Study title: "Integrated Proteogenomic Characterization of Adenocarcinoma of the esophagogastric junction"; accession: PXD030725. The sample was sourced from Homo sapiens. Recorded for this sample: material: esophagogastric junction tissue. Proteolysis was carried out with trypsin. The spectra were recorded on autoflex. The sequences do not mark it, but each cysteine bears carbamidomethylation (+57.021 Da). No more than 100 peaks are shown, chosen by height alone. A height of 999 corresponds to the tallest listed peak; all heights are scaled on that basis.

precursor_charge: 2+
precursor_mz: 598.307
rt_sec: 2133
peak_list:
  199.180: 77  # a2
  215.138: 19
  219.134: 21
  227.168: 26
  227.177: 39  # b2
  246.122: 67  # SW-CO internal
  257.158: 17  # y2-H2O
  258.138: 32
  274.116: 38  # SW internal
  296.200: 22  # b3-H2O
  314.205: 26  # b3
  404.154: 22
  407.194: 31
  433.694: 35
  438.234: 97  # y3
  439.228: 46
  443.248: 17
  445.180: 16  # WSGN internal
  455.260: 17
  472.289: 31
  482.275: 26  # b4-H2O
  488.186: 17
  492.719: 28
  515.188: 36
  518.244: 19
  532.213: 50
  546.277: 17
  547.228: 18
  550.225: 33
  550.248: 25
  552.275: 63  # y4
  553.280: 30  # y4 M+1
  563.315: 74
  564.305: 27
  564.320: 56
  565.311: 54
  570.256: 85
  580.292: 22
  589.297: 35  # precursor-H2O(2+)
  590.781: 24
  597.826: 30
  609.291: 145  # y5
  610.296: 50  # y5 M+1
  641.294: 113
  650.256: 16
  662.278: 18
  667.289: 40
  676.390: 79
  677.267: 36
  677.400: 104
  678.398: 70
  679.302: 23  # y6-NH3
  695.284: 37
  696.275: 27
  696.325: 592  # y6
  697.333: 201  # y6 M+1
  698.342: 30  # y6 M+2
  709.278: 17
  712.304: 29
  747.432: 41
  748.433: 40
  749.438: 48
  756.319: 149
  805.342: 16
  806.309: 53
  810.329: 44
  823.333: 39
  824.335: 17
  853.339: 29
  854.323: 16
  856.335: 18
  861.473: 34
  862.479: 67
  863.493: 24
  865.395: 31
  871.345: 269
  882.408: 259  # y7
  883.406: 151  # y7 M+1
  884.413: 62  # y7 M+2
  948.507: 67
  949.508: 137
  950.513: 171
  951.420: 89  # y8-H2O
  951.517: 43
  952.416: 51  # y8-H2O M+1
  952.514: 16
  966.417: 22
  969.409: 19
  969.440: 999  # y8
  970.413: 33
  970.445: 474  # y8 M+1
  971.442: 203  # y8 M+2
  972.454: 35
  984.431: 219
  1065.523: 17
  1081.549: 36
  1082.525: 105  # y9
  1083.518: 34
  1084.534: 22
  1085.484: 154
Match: LISWSGNYQK
Confidence: secure
Other possibilities: n/a
PTMs: none
Molecular formula: C55H82N14O16
Matched intensity: 54%
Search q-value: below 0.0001
Order not shown by the fragments: Y8-K10
Likely co-fragmented peptide: LMSNALSTVTR (2+), giving y5 (563.315) | y7 (747.432) | y8 (861.473) | y9 (948.507)